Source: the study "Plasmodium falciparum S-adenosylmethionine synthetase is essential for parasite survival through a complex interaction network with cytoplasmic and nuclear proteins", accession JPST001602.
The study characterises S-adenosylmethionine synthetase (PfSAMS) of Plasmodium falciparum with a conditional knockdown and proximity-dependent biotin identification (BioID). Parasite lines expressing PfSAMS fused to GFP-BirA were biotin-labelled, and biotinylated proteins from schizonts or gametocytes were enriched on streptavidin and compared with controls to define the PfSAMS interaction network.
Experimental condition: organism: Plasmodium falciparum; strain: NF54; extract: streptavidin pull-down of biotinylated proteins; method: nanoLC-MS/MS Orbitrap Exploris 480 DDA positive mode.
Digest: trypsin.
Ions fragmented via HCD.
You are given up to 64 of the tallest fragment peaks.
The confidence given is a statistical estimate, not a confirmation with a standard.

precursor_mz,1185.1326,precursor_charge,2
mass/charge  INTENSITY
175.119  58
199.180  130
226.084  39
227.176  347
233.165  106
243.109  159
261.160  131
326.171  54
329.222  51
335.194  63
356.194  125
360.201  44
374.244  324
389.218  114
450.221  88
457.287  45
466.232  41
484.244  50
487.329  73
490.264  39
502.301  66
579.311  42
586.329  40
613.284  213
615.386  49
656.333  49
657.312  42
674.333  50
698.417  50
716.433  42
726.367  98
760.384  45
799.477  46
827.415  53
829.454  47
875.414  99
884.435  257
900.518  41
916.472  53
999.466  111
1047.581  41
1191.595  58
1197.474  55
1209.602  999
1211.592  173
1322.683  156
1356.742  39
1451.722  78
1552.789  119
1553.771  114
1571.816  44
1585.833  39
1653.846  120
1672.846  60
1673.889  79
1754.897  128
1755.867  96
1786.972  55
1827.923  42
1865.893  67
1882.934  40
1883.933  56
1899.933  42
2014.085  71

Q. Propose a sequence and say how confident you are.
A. IIFLQTTTEIPIDGTIYDTSK 0.99

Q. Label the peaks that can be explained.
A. y11 (1209.602) | b2 (227.176) | b3 (374.244) | y8 (884.435) | y5 (613.284) | y12 (1322.683) | internal IF (261.160) | a2 (199.180) | y16 (1754.897) | y15 (1653.846) | y14 (1552.789) | internal FLQ (389.218) | y9 (999.466) | internal IF-28 (233.165) | y6 (726.367) | y4 (450.221) | y13 (1451.722) | b4 (487.329) | y17-17 (1865.893) | internal IFLQ (502.301) | y3 (335.194) | y11-18 (1191.595) | y17 M+1 (1883.933) | internal PID (326.171) | y7 (827.415) | internal PIDGT (484.244) | b6-18 (698.417) | b5 (615.386) | b7-18 (799.477) | b6 (716.433) | b9 (1047.581) | b8-18 (900.518) | y17 (1882.934) | internal FLQT (490.264)

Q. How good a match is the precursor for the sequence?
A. Expected m/z 1185.1280; deviation +3.9 ppm.

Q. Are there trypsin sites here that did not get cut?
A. It has none.